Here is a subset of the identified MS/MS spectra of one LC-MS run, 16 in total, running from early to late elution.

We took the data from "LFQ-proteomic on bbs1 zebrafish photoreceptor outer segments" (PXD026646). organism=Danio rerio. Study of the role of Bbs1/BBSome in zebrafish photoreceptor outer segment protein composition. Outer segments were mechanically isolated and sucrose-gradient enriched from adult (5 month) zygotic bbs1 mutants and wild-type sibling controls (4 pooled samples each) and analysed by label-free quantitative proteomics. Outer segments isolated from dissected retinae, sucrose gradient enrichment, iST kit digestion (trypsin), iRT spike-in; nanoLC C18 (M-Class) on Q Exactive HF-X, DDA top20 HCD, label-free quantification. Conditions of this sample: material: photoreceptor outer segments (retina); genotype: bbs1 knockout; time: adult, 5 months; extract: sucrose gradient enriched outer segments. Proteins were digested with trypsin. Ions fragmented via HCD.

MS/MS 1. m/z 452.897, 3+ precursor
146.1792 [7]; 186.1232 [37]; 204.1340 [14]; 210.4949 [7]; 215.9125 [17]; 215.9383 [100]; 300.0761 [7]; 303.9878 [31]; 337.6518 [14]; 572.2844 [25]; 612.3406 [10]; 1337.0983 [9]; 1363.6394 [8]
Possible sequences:
1. NVHADHAASHIGK (90%)
Calculated mass: 1355.6694 Da | Matched intensity: 35% | Bond coverage: 4 of 12
Marked peaks: 186.1232 is a2 | 204.1340 is y2 | 337.6518 is b6++ | 572.2844 is y11++ | 612.3406 is y6

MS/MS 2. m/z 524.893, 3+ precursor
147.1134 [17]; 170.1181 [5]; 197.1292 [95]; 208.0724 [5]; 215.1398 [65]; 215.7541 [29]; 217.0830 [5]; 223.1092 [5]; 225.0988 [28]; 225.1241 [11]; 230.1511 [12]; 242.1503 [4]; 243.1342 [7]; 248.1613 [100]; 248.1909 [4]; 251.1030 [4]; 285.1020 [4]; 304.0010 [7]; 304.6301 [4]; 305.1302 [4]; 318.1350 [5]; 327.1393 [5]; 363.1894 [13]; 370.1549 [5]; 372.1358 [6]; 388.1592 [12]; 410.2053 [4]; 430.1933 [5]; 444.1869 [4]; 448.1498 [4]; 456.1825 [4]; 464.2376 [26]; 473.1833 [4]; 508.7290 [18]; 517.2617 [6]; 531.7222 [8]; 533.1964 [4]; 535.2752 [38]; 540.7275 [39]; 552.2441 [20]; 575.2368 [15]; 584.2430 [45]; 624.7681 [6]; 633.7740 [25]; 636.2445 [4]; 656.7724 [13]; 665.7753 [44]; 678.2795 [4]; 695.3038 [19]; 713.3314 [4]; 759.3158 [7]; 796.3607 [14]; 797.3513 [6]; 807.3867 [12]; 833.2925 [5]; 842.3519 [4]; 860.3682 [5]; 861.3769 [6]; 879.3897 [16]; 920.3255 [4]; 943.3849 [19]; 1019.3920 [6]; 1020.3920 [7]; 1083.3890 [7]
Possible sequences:
1. EIYSHM[Oxidation]TC[Carbamidomethyl]ATDTK (99%)
Calculated mass: 1571.6596 Da | Matched intensity: 72% | Bond coverage: 11 of 12
Marked peaks: 147.1134 is y1 | 215.1398 is a2 | 217.0830 is int(TD) | 223.1092 is int(YS-CO) | 225.0988 is int(SH) | 225.1241 is b2-H2O | 230.1511 is y2-H2O | 243.1342 is b2 | 248.1613 is y2 | 251.1030 is int(YS) | 285.1020 is int(HM[Oxidation]) | 363.1894 is y3 | 372.1358 is int(SHM[Oxidation]) | 444.1869 is y11+++ | 448.1498 is int(C[Carbamidomethyl]ATD) | 464.2376 is y4 | 473.1833 is int(SHM[Oxidation]T) | 508.7290 is y9-CH4SO++ | 517.2617 is y5-H2O | 531.7222 is y9-H2O++ | 535.2752 is y5 | 540.7275 is y9++ | 552.2441 is y10-CH4SO++ | 575.2368 is y10-H2O++ | 584.2430 is y10++ | 633.7740 is y11-CH4SO++ | 656.7724 is y11-H2O++ | 665.7753 is y11++ | 678.2795 is y6-NH3 | 695.3038 is y6 | 713.3314 is b6-CH4SO | 759.3158 is b6-H2O | 796.3607 is y7 | 860.3682 is b7-H2O | 879.3897 is y8-CH4SO | 943.3849 is y8 | 1020.3920 is b8-H2O

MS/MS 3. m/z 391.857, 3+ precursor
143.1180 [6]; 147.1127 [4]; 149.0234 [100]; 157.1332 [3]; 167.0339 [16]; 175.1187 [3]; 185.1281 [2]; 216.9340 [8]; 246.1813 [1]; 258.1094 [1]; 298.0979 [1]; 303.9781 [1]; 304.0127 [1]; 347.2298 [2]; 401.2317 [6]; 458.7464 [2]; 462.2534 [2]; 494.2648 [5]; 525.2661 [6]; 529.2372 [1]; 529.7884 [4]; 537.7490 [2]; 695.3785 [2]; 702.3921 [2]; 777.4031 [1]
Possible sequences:
1. VC[Carbamidomethyl]HDSLDTVK (90%)
Calculated mass: 1172.5496 Da | Matched intensity: 7% | Bond coverage: 6 of 9
Marked peaks: 147.1127 is y1 | 246.1813 is y2 | 347.2298 is y3 | 462.2534 is y4 | 529.2372 is y9-NH3++ | 537.7490 is y9++ | 777.4031 is y7

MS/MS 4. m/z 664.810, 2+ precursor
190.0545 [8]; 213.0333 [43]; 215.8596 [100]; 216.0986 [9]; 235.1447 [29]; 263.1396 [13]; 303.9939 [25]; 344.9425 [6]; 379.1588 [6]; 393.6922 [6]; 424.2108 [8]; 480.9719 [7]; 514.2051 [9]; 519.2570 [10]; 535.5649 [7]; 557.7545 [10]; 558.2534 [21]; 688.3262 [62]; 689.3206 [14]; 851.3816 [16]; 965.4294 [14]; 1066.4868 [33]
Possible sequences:
1. VYTNYPTEGER (90%)
Calculated mass: 1327.6044 Da | Matched intensity: 38% | Bond coverage: 4 of 10
Marked peaks: 235.1447 is a2 | 263.1396 is b2 | 379.1588 is int(YTN) | 688.3262 is y6 | 851.3816 is y7 | 965.4294 is y8 | 1066.4868 is y9

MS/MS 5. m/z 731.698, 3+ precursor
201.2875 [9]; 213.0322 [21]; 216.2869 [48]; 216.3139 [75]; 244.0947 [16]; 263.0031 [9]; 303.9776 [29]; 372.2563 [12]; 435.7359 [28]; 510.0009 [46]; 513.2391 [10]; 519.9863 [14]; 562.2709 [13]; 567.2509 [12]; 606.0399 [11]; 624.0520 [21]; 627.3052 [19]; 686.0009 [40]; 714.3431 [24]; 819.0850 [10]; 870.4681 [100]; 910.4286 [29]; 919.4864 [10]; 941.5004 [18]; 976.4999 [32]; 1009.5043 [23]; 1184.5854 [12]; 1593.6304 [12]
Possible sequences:
1. ASDGHVLTEVNEAPTANDKPK (90%)
Calculated mass: 2192.0709 Da | Matched intensity: 38% | Bond coverage: 7 of 20
Marked peaks: 372.2563 is y3 | 435.7359 is y8++ | 562.2709 is b11++ | 567.2509 is b6 | 627.3052 is int(PTANDK) | 870.4681 is y8 | 910.4286 is b9 | 941.5004 is y9 | 1009.5043 is b10 | 1184.5854 is y11

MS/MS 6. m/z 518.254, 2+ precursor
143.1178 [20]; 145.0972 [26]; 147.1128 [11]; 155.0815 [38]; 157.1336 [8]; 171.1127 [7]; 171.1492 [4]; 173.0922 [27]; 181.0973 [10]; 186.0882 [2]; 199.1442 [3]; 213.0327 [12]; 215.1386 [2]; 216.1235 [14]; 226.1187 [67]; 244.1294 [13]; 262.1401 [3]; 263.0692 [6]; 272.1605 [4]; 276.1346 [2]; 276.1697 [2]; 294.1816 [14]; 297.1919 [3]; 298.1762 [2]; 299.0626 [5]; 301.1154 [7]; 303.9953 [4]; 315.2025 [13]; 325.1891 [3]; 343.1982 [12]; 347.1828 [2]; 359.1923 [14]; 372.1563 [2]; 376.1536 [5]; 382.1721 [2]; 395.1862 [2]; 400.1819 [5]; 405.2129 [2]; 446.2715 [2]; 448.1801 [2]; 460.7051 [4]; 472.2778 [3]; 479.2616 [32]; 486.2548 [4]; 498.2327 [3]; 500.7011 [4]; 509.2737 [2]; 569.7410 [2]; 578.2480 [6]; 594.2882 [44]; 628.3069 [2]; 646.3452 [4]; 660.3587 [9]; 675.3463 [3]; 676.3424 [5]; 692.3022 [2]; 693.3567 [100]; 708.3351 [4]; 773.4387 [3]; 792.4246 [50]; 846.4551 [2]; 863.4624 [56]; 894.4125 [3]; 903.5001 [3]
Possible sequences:
1. M[Oxidation]DLSTLPDK (90%)
Calculated mass: 1034.4954 Da | Matched intensity: 10% | Bond coverage: 6 of 8
Marked peaks: 147.1128 is y1 | 244.1294 is y2-H2O | 262.1401 is y2 | 263.0692 is b2 | 359.1923 is y3 | 376.1536 is b3 | 472.2778 is y4 | 486.2548 is p-CH4SO++ | 660.3587 is y6 | 773.4387 is y7
Likely co-fragmented peptide: ATAVVDGQFK/2 at m/z 518.28, with 173.0922 is b2 | 294.1816 is y2 | 343.1982 is b4 | 479.2616 is y4 | 594.2882 is y5 | 693.3567 is y6 | 792.4246 is y7 | 863.4624 is y8

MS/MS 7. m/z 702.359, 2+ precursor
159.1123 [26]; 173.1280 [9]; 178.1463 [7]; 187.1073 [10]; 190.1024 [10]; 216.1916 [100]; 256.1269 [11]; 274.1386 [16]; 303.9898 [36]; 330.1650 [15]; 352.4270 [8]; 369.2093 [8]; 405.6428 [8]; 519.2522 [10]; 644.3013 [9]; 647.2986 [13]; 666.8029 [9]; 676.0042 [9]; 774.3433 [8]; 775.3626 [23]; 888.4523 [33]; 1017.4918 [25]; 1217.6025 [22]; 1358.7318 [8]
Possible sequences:
1. SVSLELQQSQER (99%)
Calculated mass: 1402.7052 Da | Matched intensity: 49% | Bond coverage: 7 of 11
Marked peaks: 159.1123 is a2 | 187.1073 is b2 | 256.1269 is b3-H2O | 274.1386 is b3 | 330.1650 is int(SLE) | 369.2093 is b4-H2O | 519.2522 is y4 | 647.2986 is y5 | 775.3626 is y6 | 888.4523 is y7 | 1017.4918 is y8 | 1217.6025 is y10

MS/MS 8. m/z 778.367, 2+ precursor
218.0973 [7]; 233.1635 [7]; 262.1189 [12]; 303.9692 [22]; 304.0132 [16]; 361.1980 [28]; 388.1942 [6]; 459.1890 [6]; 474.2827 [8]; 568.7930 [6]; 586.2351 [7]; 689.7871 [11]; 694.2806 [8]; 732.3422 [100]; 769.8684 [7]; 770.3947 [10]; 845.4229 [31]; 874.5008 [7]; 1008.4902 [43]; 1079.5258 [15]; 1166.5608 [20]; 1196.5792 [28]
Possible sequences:
1. GAFNSAYIPTEEEK (90%)
Calculated mass: 1554.7202 Da | Matched intensity: 58% | Bond coverage: 5 of 13
Marked peaks: 262.1189 is int(FN) | 586.2351 is int(PTEEE) | 694.2806 is b7-NH3 | 732.3422 is y6 | 845.4229 is y7 | 1008.4902 is y8 | 1079.5258 is y9 | 1166.5608 is y10

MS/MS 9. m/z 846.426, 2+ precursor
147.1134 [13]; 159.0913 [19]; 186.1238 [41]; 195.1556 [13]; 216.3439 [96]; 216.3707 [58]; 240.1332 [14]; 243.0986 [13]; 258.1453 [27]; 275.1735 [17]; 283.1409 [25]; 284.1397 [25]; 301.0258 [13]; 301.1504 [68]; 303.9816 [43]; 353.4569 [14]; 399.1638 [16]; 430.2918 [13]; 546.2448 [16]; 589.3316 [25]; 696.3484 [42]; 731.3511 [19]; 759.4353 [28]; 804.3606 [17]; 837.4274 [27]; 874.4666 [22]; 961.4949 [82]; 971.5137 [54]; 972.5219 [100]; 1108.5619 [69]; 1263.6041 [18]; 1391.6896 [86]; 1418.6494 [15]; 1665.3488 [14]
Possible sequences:
1. GKDPWFSDAVNTVQK (99%)
Calculated mass: 1690.8315 Da | Matched intensity: 56% | Bond coverage: 9 of 14
Marked peaks: 147.1134 is y1 | 159.0913 is W immonium | 186.1238 is b2 | 258.1453 is y2-NH3 | 275.1735 is y2 | 283.1409 is b3-H2O | 284.1397 is int(PW) | 301.1504 is b3 | 399.1638 is int(DPW) | 589.3316 is y5 | 696.3484 is y12++ | 731.3511 is b6 | 759.4353 is y7 | 837.4274 is p-H2O++ | 874.4666 is y8 | 961.4949 is y9 | 1108.5619 is y10 | 1391.6896 is y12

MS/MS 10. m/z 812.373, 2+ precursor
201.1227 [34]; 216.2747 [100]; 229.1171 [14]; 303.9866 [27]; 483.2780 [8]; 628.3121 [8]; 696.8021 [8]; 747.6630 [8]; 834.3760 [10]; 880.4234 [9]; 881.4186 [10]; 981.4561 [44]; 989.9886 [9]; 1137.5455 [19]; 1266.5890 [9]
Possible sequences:
1. DIEEGVFSEDNLEK (90%)
Calculated mass: 1622.7312 Da | Matched intensity: 38% | Bond coverage: 4 of 13
Marked peaks: 201.1227 is a2 | 229.1171 is b2 | 981.4561 is y8 | 1137.5455 is y10 | 1266.5890 is y11

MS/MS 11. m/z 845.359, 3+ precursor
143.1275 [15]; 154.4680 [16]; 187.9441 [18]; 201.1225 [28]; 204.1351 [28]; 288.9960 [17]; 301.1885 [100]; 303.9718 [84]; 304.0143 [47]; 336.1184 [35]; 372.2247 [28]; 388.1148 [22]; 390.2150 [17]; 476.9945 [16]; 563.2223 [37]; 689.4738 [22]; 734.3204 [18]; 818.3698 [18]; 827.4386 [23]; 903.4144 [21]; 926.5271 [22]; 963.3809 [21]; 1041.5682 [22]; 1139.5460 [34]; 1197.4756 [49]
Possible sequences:
1. LSADDGGHDEQLVSFDNNDDWGK (90%)
Calculated mass: 2533.0630 Da | Matched intensity: 26% | Bond coverage: 7 of 22
Marked peaks: 201.1225 is b2 | 204.1351 is y2 | 390.2150 is y3 | 563.2223 is b11++ | 734.3204 is y6 | 963.3809 is y8 | 1197.4756 is y10

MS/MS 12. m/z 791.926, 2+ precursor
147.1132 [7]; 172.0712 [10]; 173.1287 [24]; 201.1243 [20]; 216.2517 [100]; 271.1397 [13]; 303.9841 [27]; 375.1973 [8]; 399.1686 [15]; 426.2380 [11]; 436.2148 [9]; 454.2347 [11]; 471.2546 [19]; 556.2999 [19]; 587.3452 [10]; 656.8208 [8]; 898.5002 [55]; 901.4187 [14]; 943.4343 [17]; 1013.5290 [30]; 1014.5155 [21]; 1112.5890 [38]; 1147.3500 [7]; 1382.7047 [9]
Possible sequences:
1. SIGNVVDPDVVINGGK (90%)
Calculated mass: 1581.8362 Da | Matched intensity: 51% | Bond coverage: 7 of 15
Marked peaks: 147.1132 is y1 | 172.0712 is int(GN) | 173.1287 is a2 | 201.1243 is b2 | 271.1397 is int(GNV) | 375.1973 is y4 | 454.2347 is b5-NH3 | 471.2546 is b5 | 587.3452 is y6 | 898.5002 is y9 | 1013.5290 is y10 | 1112.5890 is y11 | 1382.7047 is y14

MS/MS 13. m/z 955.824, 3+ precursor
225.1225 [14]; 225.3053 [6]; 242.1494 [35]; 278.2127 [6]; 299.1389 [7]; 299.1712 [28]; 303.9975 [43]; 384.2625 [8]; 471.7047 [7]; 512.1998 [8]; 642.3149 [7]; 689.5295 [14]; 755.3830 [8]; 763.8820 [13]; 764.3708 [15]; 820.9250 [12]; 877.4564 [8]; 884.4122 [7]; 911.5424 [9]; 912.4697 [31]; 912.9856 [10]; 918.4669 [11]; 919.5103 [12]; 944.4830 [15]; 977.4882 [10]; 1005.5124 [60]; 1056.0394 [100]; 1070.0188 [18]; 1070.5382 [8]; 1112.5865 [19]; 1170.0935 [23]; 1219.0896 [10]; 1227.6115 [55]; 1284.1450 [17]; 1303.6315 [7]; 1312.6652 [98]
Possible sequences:
1. IQGLDDITGEALIQQEDDRPEALVAR (90%)
Calculated mass: 2864.4516 Da | Matched intensity: 70% | Bond coverage: 10 of 25
Marked peaks: 225.1225 is b2-NH3 | 242.1494 is b2 | 299.1712 is b3 | 642.3149 is b6 | 755.3830 is b7 | 763.8820 is y13++ | 911.5424 is y8 | 912.4697 is y16++ | 1005.5124 is y18++ | 1056.0394 is y19++ | 1112.5865 is y20++ | 1170.0935 is y21++ | 1219.0896 is y22-NH3++ | 1227.6115 is y22++ | 1284.1450 is y23++ | 1312.6652 is y24++

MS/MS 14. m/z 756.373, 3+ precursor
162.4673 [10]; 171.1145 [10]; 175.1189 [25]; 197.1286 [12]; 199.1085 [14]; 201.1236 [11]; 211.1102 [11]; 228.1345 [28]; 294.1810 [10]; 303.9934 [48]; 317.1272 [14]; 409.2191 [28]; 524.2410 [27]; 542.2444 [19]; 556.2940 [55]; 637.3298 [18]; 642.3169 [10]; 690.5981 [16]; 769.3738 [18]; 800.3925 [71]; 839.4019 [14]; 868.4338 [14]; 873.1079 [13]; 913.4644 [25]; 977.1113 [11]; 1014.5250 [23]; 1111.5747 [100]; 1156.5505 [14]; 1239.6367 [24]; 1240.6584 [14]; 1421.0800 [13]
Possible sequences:
1. LNPDTEVVC[Carbamidomethyl]GAPTIYLDYAR (99%)
Calculated mass: 2266.0940 Da | Matched intensity: 69% | Bond coverage: 11 of 19
Marked peaks: 171.1145 is int(PT-CO) | 175.1189 is y1 | 199.1085 is int(PT) | 211.1102 is b2-NH3 | 228.1345 is b2 | 317.1272 is int(VC[Carbamidomethyl]G) | 409.2191 is y3 | 524.2410 is y4 | 542.2444 is int(PDTEV) | 556.2940 is y9++ | 637.3298 is y5 | 769.3738 is b7 | 800.3925 is y6 | 868.4338 is b8 | 1014.5250 is y8 | 1111.5747 is y9 | 1239.6367 is y11

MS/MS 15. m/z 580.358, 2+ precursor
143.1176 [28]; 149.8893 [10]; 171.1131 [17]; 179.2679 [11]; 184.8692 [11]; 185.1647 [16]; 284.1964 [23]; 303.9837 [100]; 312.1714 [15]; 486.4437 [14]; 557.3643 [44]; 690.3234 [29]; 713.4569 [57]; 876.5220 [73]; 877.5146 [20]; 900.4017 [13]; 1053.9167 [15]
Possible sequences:
1. GLLYGVPISIK (90%)
Calculated mass: 1158.7012 Da | Matched intensity: 49% | Bond coverage: 4 of 10
Marked peaks: 143.1176 is a2 | 171.1131 is b2 | 284.1964 is b3 | 557.3643 is y5 | 713.4569 is y7 | 876.5220 is y8

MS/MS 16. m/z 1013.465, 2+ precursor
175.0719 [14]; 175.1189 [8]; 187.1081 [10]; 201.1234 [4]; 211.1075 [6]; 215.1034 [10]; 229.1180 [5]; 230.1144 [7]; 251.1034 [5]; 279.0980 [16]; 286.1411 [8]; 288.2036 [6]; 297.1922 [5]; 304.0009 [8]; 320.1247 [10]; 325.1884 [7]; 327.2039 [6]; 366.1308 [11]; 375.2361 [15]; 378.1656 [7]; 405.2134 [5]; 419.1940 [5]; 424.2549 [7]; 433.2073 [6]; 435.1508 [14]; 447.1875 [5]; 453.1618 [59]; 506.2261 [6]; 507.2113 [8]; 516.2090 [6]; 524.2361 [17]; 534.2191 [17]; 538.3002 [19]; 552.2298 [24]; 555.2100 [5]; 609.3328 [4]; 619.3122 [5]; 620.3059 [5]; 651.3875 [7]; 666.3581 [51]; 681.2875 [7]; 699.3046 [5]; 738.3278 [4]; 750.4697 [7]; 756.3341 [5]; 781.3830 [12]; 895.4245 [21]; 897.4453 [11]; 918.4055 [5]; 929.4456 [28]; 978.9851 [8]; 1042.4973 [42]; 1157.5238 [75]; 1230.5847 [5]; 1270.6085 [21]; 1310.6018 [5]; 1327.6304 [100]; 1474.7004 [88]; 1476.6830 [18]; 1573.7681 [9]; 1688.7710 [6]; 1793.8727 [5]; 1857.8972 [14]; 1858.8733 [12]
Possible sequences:
1. SSYDVFGLDFNDGAYSLR (99%)
Calculated mass: 2024.9116 Da | Matched intensity: 76% | Bond coverage: 15 of 17
Marked peaks: 175.0719 is b2 | 175.1189 is y1 | 187.1081 is int(DV-CO) | 201.1234 is int(SL) | 215.1034 is int(DV) | 229.1180 is int(LD) | 251.1034 is int(SY) | 279.0980 is int(YD) | 286.1411 is int(GLD) | 288.2036 is y2 | 320.1247 is b3-H2O | 366.1308 is int(SYD) | 375.2361 is y3 | 378.1656 is int(YDV) | 419.1940 is int(DVFG) | 433.2073 is int(FGLD) | 435.1508 is b4-H2O | 453.1618 is b4 | 524.2361 is a5 | 534.2191 is b5-H2O | 538.3002 is y4 | 552.2298 is b5 | 609.3328 is y5 | 666.3581 is y6 | 681.2875 is b6-H2O | 699.3046 is b6 | 781.3830 is y7 | 895.4245 is y8 | 1042.4973 is y9 | 1157.5238 is y10 | 1270.6085 is y11 | 1310.6018 is y12-NH3 | 1327.6304 is y12 | 1474.7004 is y13 | 1573.7681 is y14